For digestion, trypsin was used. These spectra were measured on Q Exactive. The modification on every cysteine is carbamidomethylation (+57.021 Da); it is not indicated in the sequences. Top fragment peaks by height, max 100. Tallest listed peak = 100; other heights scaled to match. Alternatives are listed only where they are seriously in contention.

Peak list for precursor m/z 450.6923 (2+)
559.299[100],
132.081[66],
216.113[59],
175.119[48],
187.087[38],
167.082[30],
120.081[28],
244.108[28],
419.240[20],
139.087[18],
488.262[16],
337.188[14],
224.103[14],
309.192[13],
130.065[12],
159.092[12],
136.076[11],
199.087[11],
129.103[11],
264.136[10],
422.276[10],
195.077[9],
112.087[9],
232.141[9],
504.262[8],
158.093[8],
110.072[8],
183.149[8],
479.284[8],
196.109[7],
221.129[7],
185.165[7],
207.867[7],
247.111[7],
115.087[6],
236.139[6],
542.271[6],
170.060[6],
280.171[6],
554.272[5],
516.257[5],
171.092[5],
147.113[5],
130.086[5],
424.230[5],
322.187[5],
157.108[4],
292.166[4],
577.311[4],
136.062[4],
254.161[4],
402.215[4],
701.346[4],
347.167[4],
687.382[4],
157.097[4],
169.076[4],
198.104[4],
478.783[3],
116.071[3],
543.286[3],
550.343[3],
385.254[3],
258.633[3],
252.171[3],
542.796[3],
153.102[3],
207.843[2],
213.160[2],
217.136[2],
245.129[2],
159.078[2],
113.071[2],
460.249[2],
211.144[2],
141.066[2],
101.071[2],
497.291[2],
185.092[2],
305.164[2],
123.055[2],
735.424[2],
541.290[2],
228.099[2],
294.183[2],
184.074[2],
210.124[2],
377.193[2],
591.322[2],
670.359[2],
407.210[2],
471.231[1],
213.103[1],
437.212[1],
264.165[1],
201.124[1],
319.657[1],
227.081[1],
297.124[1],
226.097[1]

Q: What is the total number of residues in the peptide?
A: Peptide length = 7 residues.

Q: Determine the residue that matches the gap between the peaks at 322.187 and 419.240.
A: The distance between the peaks is 97.053, which fits the residue mass of proline (P), 97.053.

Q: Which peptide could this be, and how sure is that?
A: GWAS(ph)PFR
Conf.: very strong, 99%

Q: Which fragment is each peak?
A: 559.299 y5-H3PO4 | 216.113 a2 | 175.119 y1 | 120.081 immonium F | 244.108 b2 | 419.240 y3 | 488.262 y4-H3PO4 | 159.092 immonium W | 112.087 immonium R-NH3 | 158.093 y1-NH3 | 322.187 y2 | 157.108 y1-H2O | 402.215 y3-NH3 | 305.164 y2-NH3 | 226.097 b2-H2O

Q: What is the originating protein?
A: Two-component system protein A (hcp-1, Q7RZ05), residues 828 to 834.

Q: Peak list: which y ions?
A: y1, y2 and y3.

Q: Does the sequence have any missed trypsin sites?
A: Zero.

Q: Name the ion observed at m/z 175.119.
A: Ion: y1. m/z: 175.119. Corresponds to the last residue (R), charge 1+.